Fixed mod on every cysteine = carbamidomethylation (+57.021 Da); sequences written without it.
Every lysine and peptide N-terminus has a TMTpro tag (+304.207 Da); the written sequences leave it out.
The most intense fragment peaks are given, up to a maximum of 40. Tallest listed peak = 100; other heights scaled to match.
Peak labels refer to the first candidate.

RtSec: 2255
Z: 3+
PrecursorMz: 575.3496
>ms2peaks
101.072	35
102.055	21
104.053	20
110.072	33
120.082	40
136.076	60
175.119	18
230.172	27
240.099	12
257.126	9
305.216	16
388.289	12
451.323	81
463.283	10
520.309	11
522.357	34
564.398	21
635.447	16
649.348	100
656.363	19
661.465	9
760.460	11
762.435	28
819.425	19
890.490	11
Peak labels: 451.323 y1, 522.357 y2, 635.447 y3, 463.283 b2, 520.309 b3, 649.348 b4, 762.435 b5, 890.490 b6, 257.126 QQ internal, 101.072 imm Q, 102.055 imm E, 305.216 whole tag
Match: SAGELQQALAK (0.99)
PTMs: only the fixed ones; Monoisotopic mass: 1723.0125 Da; Error: +8.4 ppm; Protein match: Golgin subfamily A member 4 (Golga4, Q91VW5); Protein positions: 809-819; Taxon: Mus musculus; Measured neutral mass: 1723.027 Da; Order not fixed by the main ion series: S1-A2, Q7-A8

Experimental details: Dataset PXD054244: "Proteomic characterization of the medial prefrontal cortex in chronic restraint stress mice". Taxon: Mus musculus. Sample details: material: medial prefrontal cortex. Proteolysis was carried out with trypsin. The mass spectrometer used for acquisition was Orbitrap Fusion Lumos.